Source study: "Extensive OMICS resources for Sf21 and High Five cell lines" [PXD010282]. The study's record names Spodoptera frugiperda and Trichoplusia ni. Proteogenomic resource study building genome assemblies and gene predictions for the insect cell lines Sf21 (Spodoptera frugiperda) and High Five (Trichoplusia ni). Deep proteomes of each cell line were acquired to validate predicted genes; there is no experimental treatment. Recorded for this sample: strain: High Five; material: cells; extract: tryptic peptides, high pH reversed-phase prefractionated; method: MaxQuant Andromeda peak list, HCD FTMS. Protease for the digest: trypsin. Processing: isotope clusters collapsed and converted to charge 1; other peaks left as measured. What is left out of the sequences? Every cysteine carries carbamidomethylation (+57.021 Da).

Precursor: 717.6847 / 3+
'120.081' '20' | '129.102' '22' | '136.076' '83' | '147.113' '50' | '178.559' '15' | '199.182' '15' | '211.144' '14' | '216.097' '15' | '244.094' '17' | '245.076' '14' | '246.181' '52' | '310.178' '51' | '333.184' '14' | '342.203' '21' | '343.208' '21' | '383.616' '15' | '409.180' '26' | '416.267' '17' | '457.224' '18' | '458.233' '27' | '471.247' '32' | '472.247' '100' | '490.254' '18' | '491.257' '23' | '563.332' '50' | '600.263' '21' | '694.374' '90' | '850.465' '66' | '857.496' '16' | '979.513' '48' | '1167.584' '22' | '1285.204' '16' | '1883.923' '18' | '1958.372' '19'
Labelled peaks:
m/z 416.27: y4
m/z 563.33: y5
m/z 694.37: y6
m/z 850.47: y8
m/z 979.51: y9
m/z 490.25: y9²⁺
m/z 1167.58: y11
m/z 244.09: b2
m/z 600.26: b6
m/z 216.10: a2
m/z 120.08: Imm-F
Candidate: NEAGEVVGDLSTEGVMFVAAR
Certainty: high
Modifications: none
Molecular formula: C91H147N25O33S
Calculated mass: 2150.0314 Da
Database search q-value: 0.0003
Protein: Mitochondrial ribosome-associated GTPase 2 (LOC113508864, A0A7E5X528)
Order not fixed by the main ion series: N1-E2, A3-V6, V7-L10, S11-T12, G14-V15, V18-R21